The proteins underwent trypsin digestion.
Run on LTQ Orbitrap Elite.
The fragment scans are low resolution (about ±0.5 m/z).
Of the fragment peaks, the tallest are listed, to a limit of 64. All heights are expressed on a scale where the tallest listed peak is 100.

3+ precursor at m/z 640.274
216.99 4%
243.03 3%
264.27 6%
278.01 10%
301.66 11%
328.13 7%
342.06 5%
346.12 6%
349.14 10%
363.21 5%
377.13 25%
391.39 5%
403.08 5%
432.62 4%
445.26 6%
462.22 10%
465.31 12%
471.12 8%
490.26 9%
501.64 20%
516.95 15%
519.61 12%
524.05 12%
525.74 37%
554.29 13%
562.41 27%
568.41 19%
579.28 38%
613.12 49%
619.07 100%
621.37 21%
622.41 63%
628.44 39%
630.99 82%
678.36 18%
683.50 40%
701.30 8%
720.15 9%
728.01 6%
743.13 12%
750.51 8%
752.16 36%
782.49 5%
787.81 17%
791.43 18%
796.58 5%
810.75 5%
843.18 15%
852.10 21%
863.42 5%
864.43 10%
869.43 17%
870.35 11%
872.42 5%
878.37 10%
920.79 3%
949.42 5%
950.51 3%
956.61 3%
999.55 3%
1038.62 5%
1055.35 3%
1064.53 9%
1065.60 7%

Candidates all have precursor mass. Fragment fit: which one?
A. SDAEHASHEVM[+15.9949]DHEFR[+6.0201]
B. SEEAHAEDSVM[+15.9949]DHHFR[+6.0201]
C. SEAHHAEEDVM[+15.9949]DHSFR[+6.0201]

B; SEEAHAEDSVM[+15.9949]DHHFR[+6.0201]. Ion types: b and y; matched: 5 for A, 19 for B and 7 for C.

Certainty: confident
What each peak is: y3 +HFR[+6.0201] at 465.31, y4++ +H at 301.66, y6 +M[+15.9949]D at 864.43, y8++ +SV at 525.74, y11++ +AED at 683.50, y12++ +H at 752.16, y12+++ at 501.64, y14++ +EA at 852.10, y14+++ at 568.41, b2 +SE at 216.99, b3 +E at 346.12, b5 +AH at 554.29, b5++ at 278.01, b8 +AED at 869.43, b10 +SV at 1055.35, b13++ +M[+15.9949]DH at 728.01, b14++ +H at 796.58, y8-H2O++ at 516.95, b8 M+1 at 870.35